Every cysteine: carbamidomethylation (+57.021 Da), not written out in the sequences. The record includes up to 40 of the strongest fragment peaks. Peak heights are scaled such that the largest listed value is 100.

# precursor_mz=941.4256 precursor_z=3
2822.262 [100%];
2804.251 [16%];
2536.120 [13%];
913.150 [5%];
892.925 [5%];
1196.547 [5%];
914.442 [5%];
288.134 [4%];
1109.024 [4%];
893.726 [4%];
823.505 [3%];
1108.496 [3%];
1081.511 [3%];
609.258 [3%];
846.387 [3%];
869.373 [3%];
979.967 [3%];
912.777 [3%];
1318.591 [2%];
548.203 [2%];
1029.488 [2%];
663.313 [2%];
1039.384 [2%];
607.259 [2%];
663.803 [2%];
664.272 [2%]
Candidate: WTFGDGTTGDGTTVTHTYNAAGTYEAK
ID confidence: highly likely
Mods: none | Formula: C123H176N32O45 | Calculated mass: 2821.2467 Da | Precursor error: +2.9 ppm | Bonds covered: 7 of 26 | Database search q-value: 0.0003 | Source protein: PKD domain containing protein (Fjoh_0757, A5FLY5) | Position in protein: 69-95 | Protein's organism: Flavobacterium johnsoniae | Measured neutral mass: 2821.255 Da | Residues the ladder does not order: F3-D5, T8-D10, G11-T15, H16-K27
Peak assignments:
ion	m/z
y12(2+)	663.313
y17(2+)	892.925
y20(2+)	1029.488
y22(2+)	1108.496
y26(2+)	1318.591
b2	288.134
b5	607.259
b6	664.272
p	2822.262

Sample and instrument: Organism(s): Flavobacterium johnsoniae. Experimental condition: medium: CYE medium. The digesting enzyme was trypsin. MS used: timsTOF Pro.